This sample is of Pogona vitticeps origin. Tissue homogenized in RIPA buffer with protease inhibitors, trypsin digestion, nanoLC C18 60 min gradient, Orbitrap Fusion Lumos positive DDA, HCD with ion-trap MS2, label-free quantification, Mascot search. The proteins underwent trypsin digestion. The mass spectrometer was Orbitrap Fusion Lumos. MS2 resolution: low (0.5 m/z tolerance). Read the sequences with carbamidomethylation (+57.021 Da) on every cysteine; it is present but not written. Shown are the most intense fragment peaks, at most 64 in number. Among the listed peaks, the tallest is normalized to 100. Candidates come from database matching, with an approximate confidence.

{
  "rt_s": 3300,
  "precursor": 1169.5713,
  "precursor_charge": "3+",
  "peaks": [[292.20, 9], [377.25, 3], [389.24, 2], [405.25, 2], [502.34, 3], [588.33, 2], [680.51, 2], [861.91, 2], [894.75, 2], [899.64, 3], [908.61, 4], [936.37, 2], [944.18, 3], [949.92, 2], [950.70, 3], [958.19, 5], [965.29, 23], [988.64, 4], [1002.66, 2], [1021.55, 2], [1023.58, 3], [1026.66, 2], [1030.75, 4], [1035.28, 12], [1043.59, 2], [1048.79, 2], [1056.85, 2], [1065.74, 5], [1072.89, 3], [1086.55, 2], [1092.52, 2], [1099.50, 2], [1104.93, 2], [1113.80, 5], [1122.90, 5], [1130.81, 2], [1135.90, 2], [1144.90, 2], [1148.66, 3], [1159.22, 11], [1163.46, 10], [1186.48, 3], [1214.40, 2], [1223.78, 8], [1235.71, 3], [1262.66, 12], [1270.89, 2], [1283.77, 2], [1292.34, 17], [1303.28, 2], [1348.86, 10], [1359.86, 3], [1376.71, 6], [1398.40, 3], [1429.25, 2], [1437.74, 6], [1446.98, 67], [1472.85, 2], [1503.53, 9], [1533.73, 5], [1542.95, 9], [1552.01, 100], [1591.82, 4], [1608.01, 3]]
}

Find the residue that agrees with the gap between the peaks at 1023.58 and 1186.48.
The gap amounts to 162.90; the matching residue is tyrosine (Y) at residue mass 163.06.

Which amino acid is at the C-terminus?
R = arginine.

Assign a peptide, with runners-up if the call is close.
AGYIPIPVIHEGAENRQQPSYYSGYQPGMQR (confidence 98%)

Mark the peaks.
292.20 [b(3)] | 377.25 [a(4)] | 405.25 [b(4)] | 502.34 [b(5)] | 588.33 [y(5)] | 861.91 [y(22)+++] | 899.64 [y(23)+++] | 936.37 [y(8)] | 1002.66 [y(26)+++] | 1023.58 [y(9)] | 1030.75 [y(17)++] | 1035.28 [y(27)+++] | 1130.81 [y(19)++] | 1159.22 [y(20)++] | 1163.46 [p-H2O+++] | 1186.48 [y(10)] | 1223.78 [y(21)++] | 1292.34 [y(22)++] | 1348.86 [y(23)++] | 1398.40 [y(24)++] | 1437.74 [y(25)-H2O++] | 1446.98 [y(25)++] | 1503.53 [y(26)++] | 1533.73 [y(13)] | 1542.95 [y(27)-H2O++] | 1552.01 [y(27)++]

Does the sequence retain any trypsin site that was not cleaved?
Total missed: 1 (after R16).